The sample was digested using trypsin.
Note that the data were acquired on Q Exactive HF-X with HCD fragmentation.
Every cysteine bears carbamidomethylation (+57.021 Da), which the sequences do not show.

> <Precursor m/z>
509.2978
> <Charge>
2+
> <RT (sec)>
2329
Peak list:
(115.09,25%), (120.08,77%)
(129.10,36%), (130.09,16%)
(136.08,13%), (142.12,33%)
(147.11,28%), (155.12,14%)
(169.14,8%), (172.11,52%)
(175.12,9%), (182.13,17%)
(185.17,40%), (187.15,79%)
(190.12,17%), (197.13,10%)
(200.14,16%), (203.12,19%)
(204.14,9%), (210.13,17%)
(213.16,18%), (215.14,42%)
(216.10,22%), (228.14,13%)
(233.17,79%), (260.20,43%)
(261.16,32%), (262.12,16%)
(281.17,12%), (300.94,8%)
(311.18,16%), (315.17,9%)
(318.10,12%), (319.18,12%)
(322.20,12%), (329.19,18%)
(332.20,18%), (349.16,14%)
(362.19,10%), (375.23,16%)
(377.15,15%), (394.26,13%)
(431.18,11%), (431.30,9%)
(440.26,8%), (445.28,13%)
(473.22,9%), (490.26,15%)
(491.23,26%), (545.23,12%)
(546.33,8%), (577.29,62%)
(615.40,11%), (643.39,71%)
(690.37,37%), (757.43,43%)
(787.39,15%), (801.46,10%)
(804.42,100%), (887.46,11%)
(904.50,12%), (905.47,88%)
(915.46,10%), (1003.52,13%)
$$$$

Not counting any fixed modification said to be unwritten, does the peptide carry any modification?
Modifications to report: none.

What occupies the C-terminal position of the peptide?
K (lysine).

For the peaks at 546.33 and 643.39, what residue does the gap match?
With a residue mass of 97.05, proline (P) matches the gap of 97.06.

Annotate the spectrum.
147.11: y1 +K; 204.14: y2 +G; 332.20: y3 +Q; 445.28: y4 +L; 546.33: y5 +T; 643.39: y6 +P; 322.20: y6²⁺; 757.43: y7 +N; 904.50: y8 +F; 261.16: b2 +IF; 129.10: y1-H2O; 130.09: y1-NH3; 315.17: y3-NH3; 233.17: a2; 440.26: int. PTLQ; 120.08: immonium F

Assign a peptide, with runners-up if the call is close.
IFNPTLQGK (99%)
Likely interfering peptide: ITNLSDDLK (2+), giving 215.14: b2; 260.20: y2; 329.19: b3; 375.23: y3; 490.26: y4; 577.29: y5; 690.37: y6; 804.42: y7; 905.47: y8